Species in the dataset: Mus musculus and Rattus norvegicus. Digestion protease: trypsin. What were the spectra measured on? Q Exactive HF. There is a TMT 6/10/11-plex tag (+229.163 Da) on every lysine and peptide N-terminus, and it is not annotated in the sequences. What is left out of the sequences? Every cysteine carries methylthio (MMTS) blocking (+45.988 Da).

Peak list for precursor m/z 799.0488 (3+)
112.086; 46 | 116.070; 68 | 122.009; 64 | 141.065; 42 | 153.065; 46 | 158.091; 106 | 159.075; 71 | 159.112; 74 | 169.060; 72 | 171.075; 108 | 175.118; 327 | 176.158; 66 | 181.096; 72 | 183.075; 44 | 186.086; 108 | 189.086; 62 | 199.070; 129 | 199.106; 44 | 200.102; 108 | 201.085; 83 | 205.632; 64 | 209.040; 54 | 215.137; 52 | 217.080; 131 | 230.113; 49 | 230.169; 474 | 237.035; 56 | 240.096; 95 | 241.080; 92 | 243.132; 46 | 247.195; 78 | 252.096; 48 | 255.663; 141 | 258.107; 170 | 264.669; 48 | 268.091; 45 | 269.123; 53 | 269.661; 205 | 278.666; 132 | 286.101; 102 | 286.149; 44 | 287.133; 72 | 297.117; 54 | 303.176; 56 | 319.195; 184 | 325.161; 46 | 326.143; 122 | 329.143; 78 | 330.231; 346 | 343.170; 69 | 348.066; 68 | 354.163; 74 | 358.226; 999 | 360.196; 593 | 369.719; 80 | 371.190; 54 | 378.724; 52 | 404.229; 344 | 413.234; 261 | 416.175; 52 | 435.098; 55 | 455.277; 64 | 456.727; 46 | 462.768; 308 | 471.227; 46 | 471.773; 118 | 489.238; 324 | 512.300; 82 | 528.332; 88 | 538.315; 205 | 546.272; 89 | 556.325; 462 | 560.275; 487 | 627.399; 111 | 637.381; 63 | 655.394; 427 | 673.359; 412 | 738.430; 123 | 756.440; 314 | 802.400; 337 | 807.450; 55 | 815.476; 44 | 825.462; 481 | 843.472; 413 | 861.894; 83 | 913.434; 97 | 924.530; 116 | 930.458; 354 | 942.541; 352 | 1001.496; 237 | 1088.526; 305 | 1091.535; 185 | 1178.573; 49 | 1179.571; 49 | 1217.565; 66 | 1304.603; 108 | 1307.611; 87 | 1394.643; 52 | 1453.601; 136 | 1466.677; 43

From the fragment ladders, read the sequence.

The precursor ion at m/z 799.0488 carries charge 3+, so its neutral mass is 2394.125 Da.

y series | from C-terminus | start H2O + H+ (19.018):
y1 175.118: +156.100 = R
y2 303.176: +128.058 = Q
y3 360.196: +57.020 = G
y4 489.238: +129.042 = E
y5 560.275: +71.037 = A
y6 673.359: +113.084 = L/I
y7 802.400: +129.041 = E
y8 930.458: +128.058 = Q
y9 1001.496: +71.038 = A
y10 1088.526: +87.030 = S
y11 1217.565: +129.039 = E
y12 1304.603: +87.038 = S
y13 1453.601: +148.998 = C(+45.99)
How far from the last y ion to MH+? 941.53 = a gap, not read here

In the b series, reading runs from the N-terminus and begins at a proton (1.007):
b1 358.226: +357.219 = Q with the terminal +229.16
b2 455.277: +97.051 = P
b3 556.325: +101.048 = T
b4 655.394: +99.069 = V
b5 756.440: +101.046 = T
b6 843.472: +87.032 = S
b7 942.541: +99.069 = V
b8 1091.535: +148.994 = C(+45.99)
b9 1178.573: +87.038 = S
b10 1307.611: +129.038 = E
b11 1394.643: +87.032 = S

The peptide comes out as QPTVTSVCSESAQELAEGQR, calculated mass 2394.136 Da. The steps do not tell L from I, so the letters chosen there are not shown by the ladders.

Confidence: very strong, 99%
Assigned peaks: b1 at 358.226 | y3 at 360.196 | y5 at 560.275 | b6-H2O at 825.462 | intact tag at 230.169 | b3 at 556.325 | b4 at 655.394 | b6 at 843.472 | y6 at 673.359 | y8 at 930.458 | b7 at 942.541 | a1 at 330.231 | y7 at 802.400 | y1 at 175.118 | y4 at 489.238 | b5 at 756.440 | y10 at 1088.526 | y9 at 1001.496 | b3-H2O at 538.315 | b8 at 1091.535 | int. QE at 258.107 | y13 at 1453.601 | int. SE at 217.080 | int. SE-H2O at 199.070 | b5-H2O at 738.430 | b7-H2O at 924.530 | a4 at 627.399 | int. GQ at 186.086 | y12 at 1304.603 | int. TS-H2O at 171.075 | int. AQ at 200.102 | y1-NH3 at 158.091 | y8-NH3 at 913.434 | int. QE-H2O at 240.096 | a3 at 528.332 | b10 at 1307.611 | int. AE at 201.085 | int. AQE at 329.143 | int. PT-H2O at 181.096 | int. SAQ at 287.133 | int. SA at 159.075 | y3-NH3 at 343.170 | y11 at 1217.565 | b2 at 455.277 | b4-H2O at 637.381 | int. TS at 189.086 | y2 at 303.176 | int. CS at 237.035 | int. QEL at 371.190 | int. CS-CO at 209.040 | int. SAQ-H2O at 269.123 | b11 at 1394.643 | int. EL-CO at 215.137 | int. ESAQ at 416.175 | b9 iso1 at 1179.571 | int. QE-CO at 230.113 | b9 at 1178.573 | y4-H2O at 471.227 | int. EL at 243.132 | immonium R-NH3 at 112.086 | y8-H2O^2 at 456.727 | int. PT at 199.106 | y2-NH3 at 286.149 | int. AE-H2O at 183.075 | a6 at 815.476 | int. SA-H2O at 141.065